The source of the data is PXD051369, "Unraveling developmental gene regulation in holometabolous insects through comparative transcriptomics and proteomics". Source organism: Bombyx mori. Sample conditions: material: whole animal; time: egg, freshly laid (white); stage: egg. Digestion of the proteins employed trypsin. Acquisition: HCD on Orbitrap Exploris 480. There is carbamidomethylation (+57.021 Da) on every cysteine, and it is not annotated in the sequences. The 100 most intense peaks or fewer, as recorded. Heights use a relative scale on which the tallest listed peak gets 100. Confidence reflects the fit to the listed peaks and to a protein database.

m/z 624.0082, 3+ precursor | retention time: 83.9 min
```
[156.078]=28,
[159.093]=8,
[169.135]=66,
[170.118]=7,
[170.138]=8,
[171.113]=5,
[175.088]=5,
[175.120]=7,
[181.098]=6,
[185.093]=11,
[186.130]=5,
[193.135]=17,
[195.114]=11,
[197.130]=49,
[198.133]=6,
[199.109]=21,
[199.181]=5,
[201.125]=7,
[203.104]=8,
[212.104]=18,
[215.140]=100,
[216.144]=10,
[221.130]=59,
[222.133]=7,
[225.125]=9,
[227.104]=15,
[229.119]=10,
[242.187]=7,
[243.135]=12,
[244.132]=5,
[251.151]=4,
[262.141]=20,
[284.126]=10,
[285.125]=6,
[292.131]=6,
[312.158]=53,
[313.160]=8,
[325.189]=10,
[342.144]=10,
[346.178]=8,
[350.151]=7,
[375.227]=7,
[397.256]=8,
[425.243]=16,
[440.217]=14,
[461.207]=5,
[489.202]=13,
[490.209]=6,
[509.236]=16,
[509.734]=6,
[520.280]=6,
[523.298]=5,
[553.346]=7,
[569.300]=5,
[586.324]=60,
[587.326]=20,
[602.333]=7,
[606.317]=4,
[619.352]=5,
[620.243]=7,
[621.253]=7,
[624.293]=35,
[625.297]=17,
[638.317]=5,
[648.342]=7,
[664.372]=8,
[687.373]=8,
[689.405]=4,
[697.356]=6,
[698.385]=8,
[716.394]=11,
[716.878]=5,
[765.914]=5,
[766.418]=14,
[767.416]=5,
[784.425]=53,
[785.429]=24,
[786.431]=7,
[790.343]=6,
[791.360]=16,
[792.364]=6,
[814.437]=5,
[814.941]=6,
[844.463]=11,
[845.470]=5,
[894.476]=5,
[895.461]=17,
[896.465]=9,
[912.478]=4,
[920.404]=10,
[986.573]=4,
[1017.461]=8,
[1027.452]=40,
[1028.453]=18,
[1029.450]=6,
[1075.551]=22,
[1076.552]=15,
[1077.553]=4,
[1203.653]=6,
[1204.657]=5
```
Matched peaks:
* 215.140 = a2+
* 216.144 = a2+ 13C
* 225.125 = b2-H2O+
* 243.135 = b2+
* 244.132 = y2-H2O+
* 262.141 = y2+
* 312.158 = internal PVD
* 313.160 = internal PVD 13C
* 325.189 = internal PNI
* 375.227 = y3+
* 425.243 = internal LPVD
* 440.217 = internal PNID
* 520.280 = internal DLKY
* 569.300 = y5-NH3+
* 586.324 = y5+
* 587.326 = y5+ 13C
* 602.333 = y10++
* 638.317 = internal PTPNID
* 687.373 = y6+
* 765.914 = y13++
* 766.418 = y7-H2O+
* 767.416 = y7-H2O+ 13C
* 784.425 = y7+
* 785.429 = y7+ 13C
* 786.431 = y7+ 13C2
* 814.437 = y14++
* 814.941 = y14++ 13C
* 894.476 = y8-H2O+
* 895.461 = y8-NH3+
* 896.465 = y8-NH3+ 13C
* 912.478 = y8+
* 1075.551 = y9+
* 1076.552 = y9+ 13C
* 1077.553 = y9+ 13C2
* 1203.653 = y10+
* 1204.657 = y10+ 13C
Match: ELPVDLKYQPTPNIDK (very strong)
Theoretical neutral mass: 1868.9884 Da; Precursor mass error: +7.7 ppm; Cleavages seen: 10 of 15; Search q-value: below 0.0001; Residues the ladder does not order: E1-L2, V4-L6, P12-N13, D15-K16